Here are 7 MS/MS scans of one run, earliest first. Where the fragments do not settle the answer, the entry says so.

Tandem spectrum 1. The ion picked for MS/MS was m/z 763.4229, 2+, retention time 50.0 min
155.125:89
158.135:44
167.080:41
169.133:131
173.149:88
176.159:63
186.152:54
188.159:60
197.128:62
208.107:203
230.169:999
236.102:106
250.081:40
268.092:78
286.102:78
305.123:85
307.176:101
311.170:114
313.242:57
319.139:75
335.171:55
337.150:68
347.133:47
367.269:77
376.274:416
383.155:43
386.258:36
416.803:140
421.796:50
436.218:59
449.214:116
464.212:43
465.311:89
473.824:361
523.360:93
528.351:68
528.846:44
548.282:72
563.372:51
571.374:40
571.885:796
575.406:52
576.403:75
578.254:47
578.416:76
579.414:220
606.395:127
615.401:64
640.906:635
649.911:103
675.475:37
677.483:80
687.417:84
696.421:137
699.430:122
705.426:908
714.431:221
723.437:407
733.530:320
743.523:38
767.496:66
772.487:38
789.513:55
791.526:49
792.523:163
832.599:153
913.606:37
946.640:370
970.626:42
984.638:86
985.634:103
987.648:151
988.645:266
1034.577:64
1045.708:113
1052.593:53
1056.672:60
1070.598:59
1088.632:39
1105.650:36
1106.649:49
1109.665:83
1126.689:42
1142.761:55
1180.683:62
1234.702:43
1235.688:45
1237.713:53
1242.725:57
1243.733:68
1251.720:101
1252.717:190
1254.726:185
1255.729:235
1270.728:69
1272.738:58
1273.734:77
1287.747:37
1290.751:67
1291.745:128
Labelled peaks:
230.169 cleaved tag
286.102 b3-H3PO4
311.170 int. PVN
376.274 y1
383.155 b4-H3PO4
465.311 y4-NH3^2+
473.824 y4^2+
523.360 y5^2+
563.372 y6-NH3^2+
571.374 int. NVK[+229.1629]
571.885 y6^2+
606.395 y7-H3PO4^2+
649.911 y8-H3PO4^2+
714.431 precursor-H3PO4^2+
733.530 y2
767.496 int. PVNVK[+229.1629]
832.599 y3
946.640 y4
1045.708 y5
1052.593 b8-H3PO4
1142.761 y6
1291.745 y7-H2O
Likeliest peptide: [+42.0106]-SSS[+79.9663]PVNVK[+229.1629]K[+229.1629]
Conf.: 90%
Close rivals: [+42.0106]-SS[+79.9663]SPVNVK[+229.1629]K[+229.1629] [5%]
The doubt is over which residue is modified.

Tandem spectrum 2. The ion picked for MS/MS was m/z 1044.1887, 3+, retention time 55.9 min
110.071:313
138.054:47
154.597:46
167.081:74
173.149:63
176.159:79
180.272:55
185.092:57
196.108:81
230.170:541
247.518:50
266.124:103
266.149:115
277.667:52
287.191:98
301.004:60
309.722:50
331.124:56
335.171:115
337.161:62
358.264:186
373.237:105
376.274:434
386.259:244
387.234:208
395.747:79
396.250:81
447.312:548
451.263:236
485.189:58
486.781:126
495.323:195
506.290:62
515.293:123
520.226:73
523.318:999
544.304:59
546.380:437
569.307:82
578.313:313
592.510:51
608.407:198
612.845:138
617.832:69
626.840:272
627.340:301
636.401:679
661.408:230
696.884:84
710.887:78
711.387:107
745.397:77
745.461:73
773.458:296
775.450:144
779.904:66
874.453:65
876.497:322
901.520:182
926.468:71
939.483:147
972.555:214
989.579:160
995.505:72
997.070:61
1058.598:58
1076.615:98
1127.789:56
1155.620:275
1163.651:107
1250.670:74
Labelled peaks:
110.071 immonium H
230.170 cleaved tag
266.124 int. HQ
266.149 int. PPA
287.191 b1
331.124 int. TND
337.161 int. HQA
358.264 a2
376.274 y1
386.259 b2
387.234 b5^2+
447.312 y2
451.263 b6^2+
486.781 b7^2+
495.323 a3
506.290 b8-H2O^2+
515.293 b8^2+
523.318 b3
546.380 y3
578.313 b10-H3PO4^2+
608.407 a4
626.840 b11-H3PO4^2+
627.340 b11-H3PO4^2+ 13C
636.401 b4
661.408 y4
710.887 b13-H3PO4^2+
711.387 b13-H3PO4^2+ 13C
745.461 a5
773.458 b5
775.450 y5
876.497 y6
901.520 b6
939.483 y17^2+
972.555 b7
989.579 y7
1058.598 y8-H2O
1076.615 y8
1155.620 b10-H3PO4
1163.651 y9
1250.670 y10
Likeliest peptide: [+229.1629]-GVHIHQAGGS[+79.9663]PPASSTSSSSLTNDVAK[+229.1629]
Conf.: 99%

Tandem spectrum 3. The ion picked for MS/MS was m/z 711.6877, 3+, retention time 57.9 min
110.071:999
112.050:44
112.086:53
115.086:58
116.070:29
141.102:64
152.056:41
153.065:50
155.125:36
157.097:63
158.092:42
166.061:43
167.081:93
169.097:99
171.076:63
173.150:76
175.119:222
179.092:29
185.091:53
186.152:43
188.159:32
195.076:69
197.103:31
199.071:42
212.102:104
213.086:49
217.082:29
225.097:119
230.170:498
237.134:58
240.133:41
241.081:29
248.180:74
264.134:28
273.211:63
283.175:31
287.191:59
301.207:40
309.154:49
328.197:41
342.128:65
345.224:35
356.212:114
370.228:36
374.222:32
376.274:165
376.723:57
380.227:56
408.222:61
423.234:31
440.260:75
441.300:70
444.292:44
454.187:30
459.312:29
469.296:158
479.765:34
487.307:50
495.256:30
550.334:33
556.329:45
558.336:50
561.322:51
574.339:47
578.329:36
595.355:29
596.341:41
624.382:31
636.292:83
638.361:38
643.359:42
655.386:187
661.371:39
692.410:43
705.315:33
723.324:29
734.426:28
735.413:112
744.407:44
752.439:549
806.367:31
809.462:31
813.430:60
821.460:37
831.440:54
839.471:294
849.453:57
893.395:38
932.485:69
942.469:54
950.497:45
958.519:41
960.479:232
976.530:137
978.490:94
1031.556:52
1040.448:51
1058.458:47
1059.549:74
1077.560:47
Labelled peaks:
110.071 immonium H
112.086 immonium R-NH3
157.097 int. VG
158.092 y1-NH3
167.081 int. SP-H2O
175.119 y1
185.091 int. SP
197.103 int. HS-CO
199.071 int. SE-H2O
212.102 int. PN
217.082 int. SE
225.097 int. HS
230.170 cleaved tag
237.134 int. VH
287.191 b1
309.154 int. PPN
328.197 y6^2+
345.224 y3
356.212 b2-H2O
374.222 b2
376.723 y7^2+
408.222 int. PPNV
444.292 y4
459.312 a3
469.296 b3-H2O
479.765 y9-H2O^2+
487.307 b3
556.329 b4-H2O
558.336 y5
574.339 b4
578.329 int. PPNVGL
638.361 y6-NH3
643.359 b5-H2O
655.386 y6
661.371 b5
735.413 y7-NH3
744.407 b6-H3PO4
752.439 y7
821.460 y8-H2O
831.440 b7-H3PO4
839.471 y8
958.519 y9-H2O
960.479 b8-H3PO4
976.530 y9
1040.448 b8-H2O
1058.458 b8
1059.549 b9-H3PO4
Likeliest peptide: [+229.1629]-GSISST[+79.9663]SEVHSPPNVGLR
Conf.: 45%
Close rivals: [+229.1629]-GSISS[+79.9663]TSEVHSPPNVGLR [30%]; [+229.1629]-GSISSTS[+79.9663]EVHSPPNVGLR [10%]
The doubt is over which residue is modified.

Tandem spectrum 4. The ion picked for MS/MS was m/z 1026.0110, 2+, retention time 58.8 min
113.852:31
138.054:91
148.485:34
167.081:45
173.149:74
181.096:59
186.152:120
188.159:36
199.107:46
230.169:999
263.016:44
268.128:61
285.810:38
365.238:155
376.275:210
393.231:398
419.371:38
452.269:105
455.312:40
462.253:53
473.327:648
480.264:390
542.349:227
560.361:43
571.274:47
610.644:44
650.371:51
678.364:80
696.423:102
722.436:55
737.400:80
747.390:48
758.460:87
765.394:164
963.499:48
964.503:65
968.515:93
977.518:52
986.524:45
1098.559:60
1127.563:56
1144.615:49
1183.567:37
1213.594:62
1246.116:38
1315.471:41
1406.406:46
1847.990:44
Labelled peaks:
181.096 int. PT-H2O
199.107 int. PT
230.169 cleaved tag
365.238 a1
376.275 y1
393.231 b1
452.269 a2
462.253 b2-H2O
473.327 y2
480.264 b2
542.349 y3-H2O
560.361 y3
650.371 a4
678.364 b4
737.400 a5
747.390 b5-H2O
758.460 y5
765.394 b5
963.499 b7
Likeliest peptide: [+229.1629]-YSPTSPTYS[+79.9663]PTSPK[+229.1629]
Conf.: 70%
Close rivals: [+229.1629]-YSPTSPTYSPTS[+79.9663]PK[+229.1629] [20%]; [+229.1629]-YSPTSPTYSPT[+79.9663]SPK[+229.1629] [10%]
The doubt is over which residue is modified.

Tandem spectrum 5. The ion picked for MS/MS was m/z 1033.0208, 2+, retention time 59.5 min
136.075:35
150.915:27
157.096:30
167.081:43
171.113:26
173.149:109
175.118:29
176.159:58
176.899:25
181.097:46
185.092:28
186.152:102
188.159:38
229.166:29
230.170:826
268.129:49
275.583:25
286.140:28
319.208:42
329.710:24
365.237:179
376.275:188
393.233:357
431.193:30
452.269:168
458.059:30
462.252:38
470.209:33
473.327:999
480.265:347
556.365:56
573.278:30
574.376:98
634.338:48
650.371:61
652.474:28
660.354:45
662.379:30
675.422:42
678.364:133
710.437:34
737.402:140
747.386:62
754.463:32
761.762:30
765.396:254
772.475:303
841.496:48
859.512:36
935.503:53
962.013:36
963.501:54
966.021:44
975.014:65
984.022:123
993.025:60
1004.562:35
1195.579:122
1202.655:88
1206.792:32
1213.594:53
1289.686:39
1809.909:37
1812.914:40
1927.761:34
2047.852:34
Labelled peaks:
136.075 immonium Y
157.096 int. SP-CO
167.081 int. SP-H2O
185.092 int. SP
230.170 cleaved tag
268.129 int. SPT-H2O
286.140 int. SPT
365.237 a1
376.275 y1
393.233 b1
452.269 a2
462.252 b2-H2O
473.327 y2
480.265 b2
556.365 y3-H2O
574.376 y3
650.371 a4
660.354 b4-H2O
675.422 y4
678.364 b4
737.402 a5
747.386 b5-H2O
754.463 y5-H2O
765.396 b5
772.475 y5
841.496 y6-H3PO4
935.503 a7
963.501 b7
984.022 precursor-H3PO4^2+
1004.562 y7-H3PO4
1195.579 b9-H3PO4
1202.655 y9-H3PO4
1289.686 y10-H3PO4
Likeliest peptide: [+229.1629]-YSPTSPTYS[+79.9663]PTTPK[+229.1629]
Conf.: 98%

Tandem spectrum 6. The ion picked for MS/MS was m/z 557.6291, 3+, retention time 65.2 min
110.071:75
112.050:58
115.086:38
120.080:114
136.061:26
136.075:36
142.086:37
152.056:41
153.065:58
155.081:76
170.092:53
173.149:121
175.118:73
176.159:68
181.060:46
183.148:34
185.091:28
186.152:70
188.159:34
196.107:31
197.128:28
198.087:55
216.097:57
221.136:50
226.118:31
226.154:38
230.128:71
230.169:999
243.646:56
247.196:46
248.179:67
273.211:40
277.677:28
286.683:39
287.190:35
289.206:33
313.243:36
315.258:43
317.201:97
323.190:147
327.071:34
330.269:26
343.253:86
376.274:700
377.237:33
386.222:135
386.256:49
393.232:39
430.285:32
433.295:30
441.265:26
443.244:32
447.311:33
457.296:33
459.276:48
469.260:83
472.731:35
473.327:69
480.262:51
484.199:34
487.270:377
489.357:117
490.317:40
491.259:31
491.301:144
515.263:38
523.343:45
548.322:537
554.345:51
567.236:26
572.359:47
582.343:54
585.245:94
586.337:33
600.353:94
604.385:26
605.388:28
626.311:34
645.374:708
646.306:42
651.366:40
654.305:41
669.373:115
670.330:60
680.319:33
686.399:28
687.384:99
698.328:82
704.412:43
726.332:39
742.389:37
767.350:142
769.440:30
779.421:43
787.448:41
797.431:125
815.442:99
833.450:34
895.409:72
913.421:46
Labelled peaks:
155.081 int. PG
198.087 int. SQ-H2O
216.097 int. SQ
230.169 cleaved tag
289.206 a1
317.201 b1
323.190 y4^2+
376.274 y1
386.222 b2-H3PO4
484.199 b2
491.301 y2
548.322 y3
567.236 b3-H2O
585.245 b3
600.353 b4-H3PO4
645.374 y4
670.330 a4
680.319 b4-H2O
687.384 b5-H3PO4
698.328 b4
767.350 b5-H2O
815.442 b6-H3PO4
895.409 b6-H2O
913.421 b6
Likeliest peptide: [+229.1629]-SS[+79.9663]TLSQLPGDK[+229.1629]
Conf.: 95%

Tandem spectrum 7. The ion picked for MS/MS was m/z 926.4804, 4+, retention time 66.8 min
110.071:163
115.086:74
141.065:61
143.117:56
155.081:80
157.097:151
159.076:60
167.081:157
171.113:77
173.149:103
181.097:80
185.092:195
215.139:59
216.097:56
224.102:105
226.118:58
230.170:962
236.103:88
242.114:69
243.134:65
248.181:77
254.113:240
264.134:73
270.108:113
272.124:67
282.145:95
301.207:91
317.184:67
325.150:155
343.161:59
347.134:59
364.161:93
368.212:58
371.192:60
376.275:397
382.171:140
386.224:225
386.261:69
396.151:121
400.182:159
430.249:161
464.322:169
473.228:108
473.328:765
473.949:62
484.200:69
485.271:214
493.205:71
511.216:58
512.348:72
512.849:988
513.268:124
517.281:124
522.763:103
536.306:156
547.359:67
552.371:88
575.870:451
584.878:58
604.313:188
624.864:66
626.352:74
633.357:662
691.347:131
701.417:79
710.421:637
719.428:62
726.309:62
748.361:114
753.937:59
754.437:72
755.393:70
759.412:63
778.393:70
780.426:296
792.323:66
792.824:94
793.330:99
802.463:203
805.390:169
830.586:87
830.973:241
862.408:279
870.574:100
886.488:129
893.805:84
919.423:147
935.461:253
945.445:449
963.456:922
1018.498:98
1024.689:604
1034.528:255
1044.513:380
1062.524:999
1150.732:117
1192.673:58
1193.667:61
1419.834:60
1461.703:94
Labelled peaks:
141.065 int. GT-H2O
143.117 int. GI-CO
155.081 int. GP
157.097 int. PS-CO
159.076 int. GT
167.081 int. PS-H2O
171.113 int. GI
185.092 int. PS
215.139 int. LE-CO
216.097 int. GGT
224.102 int. GPS-H2O
230.170 cleaved tag
242.114 int. GPS
243.134 int. LE
254.113 int. PSS-H2O
264.134 int. PSP-H2O
270.108 int. PGD
272.124 int. PSS
282.145 int. PSP
301.207 b1
343.161 int. PSSA
371.192 int. LEQ
376.275 y1
400.182 int. PSSAG
430.249 b2
464.322 y4^2+
473.328 y2
511.216 int. PSPGDG
512.849 y5^2+
513.268 int. PSSAGI
517.281 b3
547.359 y6-H3PO4^2+
552.371 int. PPK[+229.1629]
575.870 y7-H3PO4^2+
604.313 b4
624.864 y7^2+
691.347 b5
710.421 y10-H3PO4^2+
748.361 b6
753.937 y11-H3PO4^2+
754.437 y11-H3PO4^2+ 13C
759.412 y10^2+
802.463 y12-H3PO4^2+
805.390 b7
830.586 y3
830.973 y13-H3PO4^2+
862.408 b8
935.461 a9
945.445 b9-H2O
963.456 b9
1024.689 y5
1034.528 a10
1044.513 b10-H2O
1062.524 b10
1150.732 y7-H3PO4
1419.834 y10-H3PO4
1461.703 b15
Likeliest peptide: [+229.1629]-AESSSGGGTVPSSAGILEQGPSPGDGS[+79.9663]PPK[+229.1629]PK[+229.1629]
Conf.: 99%

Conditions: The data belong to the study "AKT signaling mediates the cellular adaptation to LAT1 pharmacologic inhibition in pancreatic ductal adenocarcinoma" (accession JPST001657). The material is from Homo sapiens. Digestion enzyme: trypsin. Data were collected on Q Exactive.